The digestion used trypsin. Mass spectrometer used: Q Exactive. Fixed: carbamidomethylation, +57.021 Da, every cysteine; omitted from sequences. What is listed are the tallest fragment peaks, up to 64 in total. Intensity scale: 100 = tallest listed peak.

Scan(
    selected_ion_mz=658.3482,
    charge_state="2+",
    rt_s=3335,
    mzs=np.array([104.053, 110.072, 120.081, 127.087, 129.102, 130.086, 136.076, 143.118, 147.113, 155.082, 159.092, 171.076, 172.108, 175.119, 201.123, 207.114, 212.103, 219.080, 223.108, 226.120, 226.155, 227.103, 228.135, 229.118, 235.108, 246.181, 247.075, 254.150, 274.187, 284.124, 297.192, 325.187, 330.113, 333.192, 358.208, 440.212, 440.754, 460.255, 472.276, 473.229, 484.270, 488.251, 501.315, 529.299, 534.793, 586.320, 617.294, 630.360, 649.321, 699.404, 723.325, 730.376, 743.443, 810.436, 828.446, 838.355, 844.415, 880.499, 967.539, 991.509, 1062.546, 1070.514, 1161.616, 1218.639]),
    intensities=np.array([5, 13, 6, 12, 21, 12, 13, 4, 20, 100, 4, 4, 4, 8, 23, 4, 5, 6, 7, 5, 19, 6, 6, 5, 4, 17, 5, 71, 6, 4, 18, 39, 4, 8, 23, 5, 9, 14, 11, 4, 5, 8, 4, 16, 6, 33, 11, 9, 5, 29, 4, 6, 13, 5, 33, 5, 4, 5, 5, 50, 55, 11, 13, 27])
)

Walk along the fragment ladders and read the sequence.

In neutral form, the 2+ precursor at m/z 658.3482 has a mass of 1314.682 Da.

y series, C-terminal end first, starting from the mass of water plus a proton (19.018):
y1 147.113: +128.095 = K
y2 246.181: +99.068 = V
y4 472.276: +226.095 = a gap, perhaps E + P
y5 529.299: +57.023 = G
y6 586.320: +57.021 = G
y7 699.404: +113.084 = L/I
y8 828.446: +129.042 = E
y9 991.509: +163.063 = Y
y10 1062.546: +71.037 = A
y11 1161.616: +99.070 = V
y12 1218.639: +57.023 = G
From the last y ion to the intact peptide (MH+): 97.05 = P

With a proton (1.007) as the starting point, the b ladder from the N-terminus reads:
b2 155.082: +154.075 = a gap, perhaps G + P
b3 254.150: +99.068 = V
b4 325.187: +71.037 = A
b5 488.251: +163.064 = Y
b6 617.294: +129.043 = E
b7 730.376: +113.082 = L/I
b(n) 844.415: +114.039 = perhaps N, or G + G
b(n) 1070.514: +226.099 = a gap, perhaps E + P
What is left from the last b ion to MH+ less water: 227.16 = a gap, perhaps K + V

Result: PGVAYELGG[226.099 Da]VK, incomplete where a mass is shown. L is written for L/I.

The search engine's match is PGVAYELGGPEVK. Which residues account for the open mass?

PE accounts for the 226.099 gap (calc. 226.095).
Its calculated mass is 1314.682 Da, and the precursor gives 1314.682.

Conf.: confident
Fragment ions:
147.113,y1 +K
246.181,y2 +V
472.276,y4 +PE
529.299,y5 +G
586.320,y6 +G
699.404,y7 +L
828.446,y8 +E
991.509,y9 +Y
1062.546,y10 +A
1161.616,y11 +V
1218.639,y12 +G
155.082,b2 +PG
254.150,b3 +V
325.187,b4 +A
488.251,b5 +Y
617.294,b6 +E
730.376,b7 +L
844.415,b9 +GG
1070.514,b11 +PE
129.102,y1-H2O
130.086,y1-NH3
810.436,y8-H2O
127.087,a2
226.155,a3
297.192,a4
460.255,a5
201.123,internal EV-CO
207.114,internal AY-CO
212.103,internal GGP
227.103,internal PE
228.135,internal GVA
229.118,internal EV
235.108,internal AY
284.124,internal GPE
136.076,immonium Y